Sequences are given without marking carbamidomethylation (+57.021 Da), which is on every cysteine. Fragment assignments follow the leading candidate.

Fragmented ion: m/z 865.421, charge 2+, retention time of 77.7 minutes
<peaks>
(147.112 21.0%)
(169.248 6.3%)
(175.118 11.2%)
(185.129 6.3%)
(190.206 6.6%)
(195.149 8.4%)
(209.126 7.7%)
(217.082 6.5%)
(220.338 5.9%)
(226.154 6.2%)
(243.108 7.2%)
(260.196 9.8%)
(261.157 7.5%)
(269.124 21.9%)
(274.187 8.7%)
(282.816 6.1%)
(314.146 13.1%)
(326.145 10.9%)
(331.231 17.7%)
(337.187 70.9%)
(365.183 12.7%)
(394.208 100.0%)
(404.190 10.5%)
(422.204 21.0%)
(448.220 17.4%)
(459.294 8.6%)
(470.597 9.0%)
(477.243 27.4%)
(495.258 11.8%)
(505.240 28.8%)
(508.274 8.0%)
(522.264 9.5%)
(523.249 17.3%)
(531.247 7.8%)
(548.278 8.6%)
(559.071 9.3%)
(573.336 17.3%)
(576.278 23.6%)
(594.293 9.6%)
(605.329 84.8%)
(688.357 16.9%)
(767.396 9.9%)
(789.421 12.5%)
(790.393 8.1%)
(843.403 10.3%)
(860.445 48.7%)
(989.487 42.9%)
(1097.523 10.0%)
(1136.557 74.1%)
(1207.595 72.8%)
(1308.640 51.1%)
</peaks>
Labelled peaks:
147.11 y1
260.20 y2
331.23 y3
459.29 y4
573.34 y5
688.36 y6
789.42 y7
860.45 y8
989.49 y9
495.26 y9(2+)
1136.56 y10
1207.60 y11
1308.64 y12
422.20 b5
523.25 b6
594.29 b7
404.19 b5-H2O
505.24 b6-H2O
576.28 b7-H2O
394.21 a5
185.13 int. AI
217.08 int. TD
243.11 int. NQ
314.15 int. NQA
365.18 int. PD(-18.01)GL
Potential peptides:
  GPD(-18.01)GLTAFEATDNQAIK (80%)
Measured neutral mass: 1728.827 Da

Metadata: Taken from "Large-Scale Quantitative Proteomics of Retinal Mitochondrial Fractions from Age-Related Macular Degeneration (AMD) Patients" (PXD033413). The material is from Homo sapiens. Conditions of this sample: material: retinal pigment epithelium, organelle-enriched fraction; clinical group: early AMD (Minnesota Grading System stage 2). Protein digestion was performed with trypsin. Acquisition was done on Orbitrap Fusion Lumos.